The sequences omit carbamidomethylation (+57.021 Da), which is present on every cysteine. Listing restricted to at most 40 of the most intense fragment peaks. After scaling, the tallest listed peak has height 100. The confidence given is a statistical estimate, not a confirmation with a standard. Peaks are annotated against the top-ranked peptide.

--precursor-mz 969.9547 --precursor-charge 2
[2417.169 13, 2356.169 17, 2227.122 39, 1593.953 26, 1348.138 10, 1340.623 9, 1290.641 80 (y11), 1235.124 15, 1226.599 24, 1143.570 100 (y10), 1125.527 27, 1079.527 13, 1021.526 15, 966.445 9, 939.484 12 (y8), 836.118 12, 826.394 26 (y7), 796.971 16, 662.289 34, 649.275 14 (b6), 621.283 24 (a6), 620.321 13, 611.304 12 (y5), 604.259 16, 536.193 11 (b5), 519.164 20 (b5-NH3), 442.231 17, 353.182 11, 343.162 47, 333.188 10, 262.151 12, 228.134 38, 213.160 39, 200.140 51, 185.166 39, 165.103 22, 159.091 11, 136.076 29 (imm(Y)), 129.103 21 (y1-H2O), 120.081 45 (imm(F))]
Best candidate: FCGGNIFGFISQTEAYK (very likely, 90%)
Formula: C89H127N21O26S; Precursor mass error: -1.7 ppm; Bonds covered: 6 of 16; Organism: Trypanosoma brucei; Observed mass: 1937.895 Da

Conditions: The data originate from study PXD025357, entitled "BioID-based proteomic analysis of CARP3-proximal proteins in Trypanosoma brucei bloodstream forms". Origin (species): Trypanosoma brucei. Sample conditions: material: cells; time: bloodstream form. The protease used was trypsin. Instrument: Q Exactive. These are deconvoluted peaks, so an ion of higher charge, the precursor included, can appear at its 1+ m/z.